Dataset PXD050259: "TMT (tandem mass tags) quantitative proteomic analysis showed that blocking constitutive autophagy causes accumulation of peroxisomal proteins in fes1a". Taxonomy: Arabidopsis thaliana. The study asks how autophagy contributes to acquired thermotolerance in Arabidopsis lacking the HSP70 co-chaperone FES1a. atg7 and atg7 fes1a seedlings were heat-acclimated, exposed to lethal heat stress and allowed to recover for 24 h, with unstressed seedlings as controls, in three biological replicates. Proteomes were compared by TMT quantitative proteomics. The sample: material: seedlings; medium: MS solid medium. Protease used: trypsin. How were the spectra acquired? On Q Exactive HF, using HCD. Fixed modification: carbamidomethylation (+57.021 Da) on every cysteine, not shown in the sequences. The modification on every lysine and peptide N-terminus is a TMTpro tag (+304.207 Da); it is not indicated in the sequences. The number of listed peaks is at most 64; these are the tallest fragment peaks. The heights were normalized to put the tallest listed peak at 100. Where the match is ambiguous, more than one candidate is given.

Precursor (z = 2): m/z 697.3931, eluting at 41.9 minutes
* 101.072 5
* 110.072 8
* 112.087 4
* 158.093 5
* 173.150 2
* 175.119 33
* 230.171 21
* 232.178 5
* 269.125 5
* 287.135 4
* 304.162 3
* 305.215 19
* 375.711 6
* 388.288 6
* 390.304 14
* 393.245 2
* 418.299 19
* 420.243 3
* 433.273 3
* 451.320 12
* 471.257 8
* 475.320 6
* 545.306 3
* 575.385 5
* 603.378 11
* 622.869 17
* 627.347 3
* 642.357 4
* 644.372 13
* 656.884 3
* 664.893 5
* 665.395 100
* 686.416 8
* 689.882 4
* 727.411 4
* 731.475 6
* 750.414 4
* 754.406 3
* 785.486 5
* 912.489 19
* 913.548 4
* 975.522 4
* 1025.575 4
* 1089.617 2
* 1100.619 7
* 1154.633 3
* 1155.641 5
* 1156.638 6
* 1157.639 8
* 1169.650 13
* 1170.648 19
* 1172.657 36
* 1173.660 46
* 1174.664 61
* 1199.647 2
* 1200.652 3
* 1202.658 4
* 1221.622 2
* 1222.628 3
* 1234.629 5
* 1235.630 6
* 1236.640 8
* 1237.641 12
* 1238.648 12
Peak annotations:
101.072  imm Q
112.087  imm R-NH3
158.093  y1-NH3
175.119  y1
287.135  y2-NH3
304.162  y2
305.215  whole tag
390.304  a1
418.299  b1
475.320  b2
545.306  y4
575.385  a3
603.378  b3
627.347  y5-NH3
644.372  y5
665.395  precursor-CH4SO²⁺
686.416  b4-CH4SO
727.411  y6-CH4SO
750.414  b4
785.486  b5-CH4SO
912.489  y8-CH4SO
913.548  b6-CH4SO
Proposed peptide: IGQM(ox)VQIER, 0.99
Mods: oxidation on M4
Calculated monoisotopic mass: 1392.7720 Da
Precursor mass error: -0.2 ppm
Matched intensity: 42%
Bonds covered: 7 of 8
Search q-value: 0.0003
Stretches of unproven order: Q6-I7